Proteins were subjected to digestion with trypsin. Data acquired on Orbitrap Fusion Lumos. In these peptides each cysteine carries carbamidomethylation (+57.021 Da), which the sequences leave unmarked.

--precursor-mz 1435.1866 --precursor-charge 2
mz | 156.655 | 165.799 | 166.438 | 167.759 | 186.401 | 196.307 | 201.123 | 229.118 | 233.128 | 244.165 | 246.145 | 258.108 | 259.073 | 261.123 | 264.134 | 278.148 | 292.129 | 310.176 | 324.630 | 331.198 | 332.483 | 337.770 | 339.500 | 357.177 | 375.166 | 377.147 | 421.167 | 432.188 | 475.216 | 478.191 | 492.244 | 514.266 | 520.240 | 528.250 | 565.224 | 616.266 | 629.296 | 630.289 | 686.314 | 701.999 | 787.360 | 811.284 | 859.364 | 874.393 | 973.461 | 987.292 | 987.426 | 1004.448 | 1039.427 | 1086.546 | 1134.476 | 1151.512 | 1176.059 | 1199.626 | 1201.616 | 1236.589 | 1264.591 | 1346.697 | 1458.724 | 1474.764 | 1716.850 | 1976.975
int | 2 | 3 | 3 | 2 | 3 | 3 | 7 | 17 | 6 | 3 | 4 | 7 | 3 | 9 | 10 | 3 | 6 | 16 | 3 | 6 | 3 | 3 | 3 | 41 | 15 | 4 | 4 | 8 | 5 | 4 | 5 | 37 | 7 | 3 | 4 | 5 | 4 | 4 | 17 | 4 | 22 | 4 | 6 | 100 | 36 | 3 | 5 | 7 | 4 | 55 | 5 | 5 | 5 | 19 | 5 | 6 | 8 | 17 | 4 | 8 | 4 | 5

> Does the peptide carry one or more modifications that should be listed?
No, none to report.

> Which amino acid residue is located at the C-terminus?
K (lysine).

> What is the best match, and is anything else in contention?
VEQYPYNGTTNQQFILVSTGDGFYK [99%]

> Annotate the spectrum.
y2 (310.176), y4 (514.266), y5 (629.296), y6 (686.314), y7 (787.360), y8 (874.393), y9 (973.461), y10 (1086.546), y11 (1199.626), y12 (1346.697), y13 (1474.764), y15 (1716.850), b2 (229.118), b3 (357.177), b4 (520.240), a2 (201.123), a4 (492.244), internal YP-28 (233.128), internal EQ (258.108), internal YP (261.123), internal QY-28 (264.134), internal QY (292.129), internal PYN (375.166), internal GDGF (377.147), internal PYNG (432.188)

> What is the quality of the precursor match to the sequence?
The computed m/z is 1435.1876; the error is therefore -0.7 ppm.